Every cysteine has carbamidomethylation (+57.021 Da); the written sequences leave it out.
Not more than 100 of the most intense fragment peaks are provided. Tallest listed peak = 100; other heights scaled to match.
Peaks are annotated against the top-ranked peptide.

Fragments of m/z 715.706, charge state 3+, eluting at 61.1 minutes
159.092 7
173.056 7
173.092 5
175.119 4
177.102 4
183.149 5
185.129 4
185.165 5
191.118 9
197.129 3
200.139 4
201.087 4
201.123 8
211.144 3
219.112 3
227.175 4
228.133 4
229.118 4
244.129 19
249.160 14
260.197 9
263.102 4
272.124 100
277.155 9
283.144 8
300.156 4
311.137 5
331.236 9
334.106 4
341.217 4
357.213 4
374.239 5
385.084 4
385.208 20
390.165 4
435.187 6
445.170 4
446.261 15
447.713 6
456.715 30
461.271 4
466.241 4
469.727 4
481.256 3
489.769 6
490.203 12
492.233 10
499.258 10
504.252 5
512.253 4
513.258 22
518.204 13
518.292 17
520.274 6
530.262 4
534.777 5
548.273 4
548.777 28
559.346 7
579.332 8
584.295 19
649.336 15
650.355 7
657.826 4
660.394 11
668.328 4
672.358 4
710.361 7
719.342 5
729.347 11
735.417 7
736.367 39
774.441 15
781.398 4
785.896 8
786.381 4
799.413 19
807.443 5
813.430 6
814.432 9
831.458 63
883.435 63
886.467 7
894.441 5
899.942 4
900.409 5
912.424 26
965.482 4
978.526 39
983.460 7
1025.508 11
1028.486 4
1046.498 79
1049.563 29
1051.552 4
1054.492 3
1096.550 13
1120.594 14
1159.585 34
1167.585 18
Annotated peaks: 260.197 (y2 +LK) | 331.236 (y3 +A) | 446.261 (y4 +D) | 559.346 (y5 +I) | 660.394 (y6 +T) | 774.441 (y7 +N) | 831.458 (y8 +G) | 978.526 (y9 +F) | 489.769 (y9++) | 1049.563 (y10 +A) | 1120.594 (y11 +A) | 466.241 (b4) | 710.361 (b6 +LM) | 912.424 (b8 +SD) | 456.715 (b8++) | 1025.508 (b9 +L) | 513.258 (b9++) | 1096.550 (b10 +A) | 548.777 (b10++) | 1167.585 (b11 +A) | 584.295 (b11++) | 657.826 (b12++ +F) | 814.432 (y8-NH3) | 481.256 (y9-NH3++) | 447.713 (b8-H2O++) | 504.252 (b9-H2O++) | 300.156 (internal DLA) | 334.106 (internal MSD)
Possible peptides:
1) KHEALMSDLAAFGNTIDALK | very strong
Modifications: none; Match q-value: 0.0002; Organism: Psylliodes chrysocephalus; Neutral mass: 2144.096 Da; Residues whose order the peaks leave open: K1-A4, L5-M6, S7-D8, L19-K20

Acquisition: The sample comes from Psylliodes chrysocephalus. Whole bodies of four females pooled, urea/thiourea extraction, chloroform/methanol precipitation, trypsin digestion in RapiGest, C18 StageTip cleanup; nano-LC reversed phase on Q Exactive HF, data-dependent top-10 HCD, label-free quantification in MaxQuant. Recorded for this sample: material: whole body, adult females (pool of 4). The peptides result from digestion with trypsin. Fragmentation method: HCD.